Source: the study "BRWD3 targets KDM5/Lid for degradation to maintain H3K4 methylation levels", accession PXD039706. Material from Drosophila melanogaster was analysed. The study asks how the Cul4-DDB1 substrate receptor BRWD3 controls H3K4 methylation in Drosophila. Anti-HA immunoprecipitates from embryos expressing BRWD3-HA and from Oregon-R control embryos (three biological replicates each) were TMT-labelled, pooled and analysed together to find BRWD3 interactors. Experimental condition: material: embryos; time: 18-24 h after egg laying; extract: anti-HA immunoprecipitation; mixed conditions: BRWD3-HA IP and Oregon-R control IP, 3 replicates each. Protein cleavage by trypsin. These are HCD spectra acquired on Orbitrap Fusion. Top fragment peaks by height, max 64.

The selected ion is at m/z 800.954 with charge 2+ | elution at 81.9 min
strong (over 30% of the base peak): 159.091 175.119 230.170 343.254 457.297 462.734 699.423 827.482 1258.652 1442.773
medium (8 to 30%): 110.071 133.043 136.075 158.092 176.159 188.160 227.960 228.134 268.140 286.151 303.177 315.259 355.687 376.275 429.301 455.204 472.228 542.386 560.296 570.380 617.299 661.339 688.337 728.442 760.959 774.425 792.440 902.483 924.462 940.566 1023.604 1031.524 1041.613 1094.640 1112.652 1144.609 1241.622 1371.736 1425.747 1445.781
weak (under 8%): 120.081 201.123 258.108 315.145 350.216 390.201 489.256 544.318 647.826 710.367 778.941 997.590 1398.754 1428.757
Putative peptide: (tmt)-LNIEQLTAWQR
Chance of being right: 99%
Other candidates: none
PTMs: a TMT 6/10/11-plex tag on the N-terminus
Calculated mass: 1599.8936 Da
Intensity explained: 64%
Residues whose order the peaks leave open: none
Annotated peaks: 158.09 [y(1)-17], 159.09 [imm(W)], 175.12 [y(1)], 228.13 [int. NI], 230.17 [cleaved tag], 258.11 [int. EQ], 286.15 [y(2)-17], 303.18 [y(2)], 315.15 [int. WQ], 315.26 [a(1)], 343.25 [b(1)], 429.30 [a(2)], 457.30 [b(2)], 472.23 [y(3)-17], 489.26 [y(3)], 542.39 [a(3)], 560.30 [y(4)], 570.38 [b(3)], 661.34 [y(5)], 699.42 [b(4)], 774.43 [y(6)], 792.44 [p-17^2+], 827.48 [b(5)], 902.48 [y(7)], 940.57 [b(6)], 1023.60 [b(7)-18], 1031.52 [y(8)], 1041.61 [b(7)], 1094.64 [b(8)-18], 1112.65 [b(8)], 1144.61 [y(9)], 1241.62 [y(10)-17], 1258.65 [y(10)]